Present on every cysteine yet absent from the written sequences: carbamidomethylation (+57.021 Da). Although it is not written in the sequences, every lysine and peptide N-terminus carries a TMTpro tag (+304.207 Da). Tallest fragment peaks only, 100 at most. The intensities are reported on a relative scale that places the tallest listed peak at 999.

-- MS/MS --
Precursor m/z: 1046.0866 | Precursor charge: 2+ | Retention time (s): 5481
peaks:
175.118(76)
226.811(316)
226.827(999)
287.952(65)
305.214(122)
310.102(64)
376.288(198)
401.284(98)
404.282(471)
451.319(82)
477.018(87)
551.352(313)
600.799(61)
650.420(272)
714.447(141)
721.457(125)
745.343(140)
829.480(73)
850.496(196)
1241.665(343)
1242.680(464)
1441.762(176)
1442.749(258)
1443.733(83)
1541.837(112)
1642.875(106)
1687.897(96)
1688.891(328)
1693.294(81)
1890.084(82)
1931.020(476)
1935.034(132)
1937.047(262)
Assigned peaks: 175.118 -> y1, 401.284 -> y3, 714.447 -> y6, 829.480 -> y7, 1241.665 -> y11, 1441.762 -> y13, 1687.897 -> y15, 404.282 -> b1, 551.352 -> b2, 650.420 -> b3, 721.457 -> b4, 850.496 -> b5, 376.288 -> a1, 305.214 -> intact tag
Leading candidate: VFVAEPSVEDT(+27.99)IAILR, 0.85
Calculated monoisotopic mass: 2090.1584 Da; Precursor error: +0.1 ppm; Matched intensity: 39%; Cleavages seen: 9 of 15; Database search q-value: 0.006; Precursor neutral mass: 2090.159 Da; Order not shown by the fragments: P6-E9, T11-A13

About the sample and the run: Proteins were cut into peptides with trypsin. Instrument | Orbitrap Fusion Lumos.